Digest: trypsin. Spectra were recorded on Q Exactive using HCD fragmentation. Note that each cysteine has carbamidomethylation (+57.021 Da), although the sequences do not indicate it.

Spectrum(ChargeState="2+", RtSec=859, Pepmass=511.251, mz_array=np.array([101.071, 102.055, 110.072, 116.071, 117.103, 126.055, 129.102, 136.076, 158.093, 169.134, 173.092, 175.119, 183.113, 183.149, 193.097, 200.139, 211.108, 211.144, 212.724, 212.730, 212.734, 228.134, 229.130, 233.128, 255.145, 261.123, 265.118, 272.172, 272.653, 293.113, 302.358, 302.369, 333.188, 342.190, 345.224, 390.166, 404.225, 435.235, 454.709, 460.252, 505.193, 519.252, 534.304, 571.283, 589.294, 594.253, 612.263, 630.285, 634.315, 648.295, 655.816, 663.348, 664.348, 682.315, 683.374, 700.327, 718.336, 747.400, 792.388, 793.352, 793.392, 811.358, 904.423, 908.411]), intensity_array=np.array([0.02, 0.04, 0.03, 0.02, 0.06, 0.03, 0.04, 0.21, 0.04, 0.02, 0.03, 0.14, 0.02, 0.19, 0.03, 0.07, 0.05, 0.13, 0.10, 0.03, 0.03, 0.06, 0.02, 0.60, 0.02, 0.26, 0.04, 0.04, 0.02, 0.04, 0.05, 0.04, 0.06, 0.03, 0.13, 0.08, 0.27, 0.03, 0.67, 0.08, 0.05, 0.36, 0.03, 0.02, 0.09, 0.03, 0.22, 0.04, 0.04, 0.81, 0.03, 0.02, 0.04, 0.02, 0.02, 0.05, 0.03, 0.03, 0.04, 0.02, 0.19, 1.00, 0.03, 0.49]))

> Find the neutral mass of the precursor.
Taking the proton mass 1.00728 off the m/z and then multiplying by 2 gives 1020.487 Da.

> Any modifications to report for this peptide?
No, nothing to report.

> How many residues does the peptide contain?
A total of 9 residues.

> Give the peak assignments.
102.055,imm(E)
136.076,imm(Y)
158.093,y1-NH3
175.119,y1
183.149,a2
211.144,b2
229.130,y2-NH3
233.128,int PY-CO
261.123,int PY
265.118,int YE-CO
293.113,int YE
333.188,y3
390.166,int PYE
404.225,y4
454.709,y8 2+
505.193,int PYED
519.252,y5
630.285,y6-H2O
648.295,y6
793.352,y7-H2O
811.358,y7
908.411,y8

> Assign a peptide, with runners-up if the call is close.
IPYEDASAR [confident]

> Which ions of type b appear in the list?
b2.

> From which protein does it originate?
Outer membrane lipid asymmetry maintenance protein MlaD (mlaD, A0A2S6F1U2), residues 93 to 101.

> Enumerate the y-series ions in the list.
y1, y3, y4, y5, y6, y7 and y8.

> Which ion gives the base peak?
m/z 811.358 is labelled y7, which refers to the last 7 residues (YEDASAR), charge 1+.